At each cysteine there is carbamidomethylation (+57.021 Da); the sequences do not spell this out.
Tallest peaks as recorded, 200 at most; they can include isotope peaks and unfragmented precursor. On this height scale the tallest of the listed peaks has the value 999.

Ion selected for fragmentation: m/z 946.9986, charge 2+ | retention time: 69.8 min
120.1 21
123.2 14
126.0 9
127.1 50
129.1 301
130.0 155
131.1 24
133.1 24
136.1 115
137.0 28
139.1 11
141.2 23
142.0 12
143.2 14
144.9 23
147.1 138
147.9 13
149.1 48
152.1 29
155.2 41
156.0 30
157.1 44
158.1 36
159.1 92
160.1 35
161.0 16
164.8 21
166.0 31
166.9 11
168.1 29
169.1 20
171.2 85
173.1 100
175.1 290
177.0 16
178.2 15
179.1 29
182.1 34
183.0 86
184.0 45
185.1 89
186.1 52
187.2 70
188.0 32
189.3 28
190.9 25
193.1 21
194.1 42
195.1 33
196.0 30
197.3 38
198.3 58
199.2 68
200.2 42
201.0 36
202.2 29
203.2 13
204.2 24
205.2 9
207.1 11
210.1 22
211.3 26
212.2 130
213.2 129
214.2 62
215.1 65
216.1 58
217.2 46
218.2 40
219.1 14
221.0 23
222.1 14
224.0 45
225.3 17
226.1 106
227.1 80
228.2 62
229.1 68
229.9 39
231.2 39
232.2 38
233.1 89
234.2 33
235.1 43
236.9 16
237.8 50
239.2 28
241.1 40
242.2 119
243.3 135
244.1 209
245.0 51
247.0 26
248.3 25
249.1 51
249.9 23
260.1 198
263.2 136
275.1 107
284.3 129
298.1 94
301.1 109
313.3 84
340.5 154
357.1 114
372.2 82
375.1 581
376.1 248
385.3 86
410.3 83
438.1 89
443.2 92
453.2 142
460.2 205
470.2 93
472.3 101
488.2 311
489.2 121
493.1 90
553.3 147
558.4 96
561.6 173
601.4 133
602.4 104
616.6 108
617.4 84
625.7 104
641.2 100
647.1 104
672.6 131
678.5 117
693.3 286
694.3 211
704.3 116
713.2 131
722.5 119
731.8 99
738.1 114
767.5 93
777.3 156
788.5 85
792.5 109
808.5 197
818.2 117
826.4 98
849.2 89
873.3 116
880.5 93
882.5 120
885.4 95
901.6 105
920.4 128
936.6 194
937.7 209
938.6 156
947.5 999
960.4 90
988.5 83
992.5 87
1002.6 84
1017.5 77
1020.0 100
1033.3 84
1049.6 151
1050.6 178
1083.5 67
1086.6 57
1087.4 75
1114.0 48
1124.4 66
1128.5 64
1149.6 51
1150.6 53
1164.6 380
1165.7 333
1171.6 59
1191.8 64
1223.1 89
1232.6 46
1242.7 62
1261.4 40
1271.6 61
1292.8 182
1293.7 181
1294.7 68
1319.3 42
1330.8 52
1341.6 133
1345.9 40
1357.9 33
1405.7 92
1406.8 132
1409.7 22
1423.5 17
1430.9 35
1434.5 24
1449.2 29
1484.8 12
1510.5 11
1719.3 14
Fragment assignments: y1 +R = 175.1, y6 = 693.3, y7 +D = 808.5, y8 +Q = 936.6, y9 +I = 1049.6, y10 +D = 1164.6, y11 +K = 1292.8, y11++ = 647.1, y12 +L = 1405.7, b2 +MQ = 260.1, b3 +D = 375.1, b4 +I = 488.2, b5 +L = 601.4, y1-H2O = 157.1, y3-NH3 = 385.3, b2-H2O = 242.2, b3-H2O = 357.1, b4-H2O = 470.2, b7-H2O = 826.4, a4 = 460.2, parent-H2O++ = 937.7, imm(F) = 120.1, b4 13C = 489.2, y10 13C = 1165.7, y11 13C = 1293.7
Best candidate: MQDILKDIQDGSFVKR
Conf.: 99%
Elemental formula: C82H137N23O26S; Calculated mass: 1891.9826 Da; Share of listed intensity explained: 27%; Bonds covered: 10 of 15; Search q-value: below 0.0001; Taxon: Mycolicibacterium smegmatis; Residues the ladder does not order: M1-Q2, G11-K15

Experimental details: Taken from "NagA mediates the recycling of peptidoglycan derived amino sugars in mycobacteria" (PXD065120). Taxonomy: Mycolicibacterium smegmatis. Recorded for this sample: material: whole cells; medium: Middlebrook 7H9; time: mid-exponential phase (OD600 0.8); genotype: nagA deletion mutant. Proteolysis: trypsin. The mass spectrometer used for acquisition was Orbitrap Fusion. The fragment scans are low resolution (about ±0.5 m/z).